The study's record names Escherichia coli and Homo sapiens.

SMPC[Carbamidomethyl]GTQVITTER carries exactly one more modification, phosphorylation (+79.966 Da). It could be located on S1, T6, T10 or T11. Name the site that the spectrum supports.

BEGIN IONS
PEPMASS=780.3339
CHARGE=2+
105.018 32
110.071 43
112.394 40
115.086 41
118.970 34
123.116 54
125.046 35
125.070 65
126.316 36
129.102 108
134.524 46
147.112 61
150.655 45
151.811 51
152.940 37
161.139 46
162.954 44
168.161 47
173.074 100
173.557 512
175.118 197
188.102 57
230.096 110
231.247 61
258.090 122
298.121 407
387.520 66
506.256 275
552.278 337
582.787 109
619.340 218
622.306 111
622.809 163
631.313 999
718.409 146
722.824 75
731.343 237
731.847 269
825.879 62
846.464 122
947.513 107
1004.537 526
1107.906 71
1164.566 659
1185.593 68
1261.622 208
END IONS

The modification is assigned to S1: S[Phospho]MPC[Carbamidomethyl]GTQVITTER. The signal assigned to y_11^2 at 631.313, y_9 at 1004.537 and y_10 at 1164.566 is compatible with S1 and not with T6. Compatible with y_11^2 at 631.313, y_9 at 1004.537 and y_10 at 1164.566: S1. Not compatible: T10. Fits S1, not T11: y_11^2 at 631.313, y_9 at 1004.537 and y_10 at 1164.566.

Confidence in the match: near certain, 99%
Fragment assignments: 631.313 = y_11^2, 1164.566 = y_10, 1004.537 = y_9, 298.121 = b_3-H3PO4, 506.256 = y_4, 731.847 = precursor-H3PO4^2 13C, 731.343 = precursor-H3PO4^2, 619.340 = y_5, 1261.622 = y_11, 175.118 = y_1, 622.809 = y_11-H2O^2 13C, 718.409 = y_6, 846.464 = y_7, 258.090 = int. PC[Carbamidomethyl], 622.306 = y_11-H2O^2, 230.096 = int. PC[Carbamidomethyl]-CO, 582.787 = y_10^2, 947.513 = y_8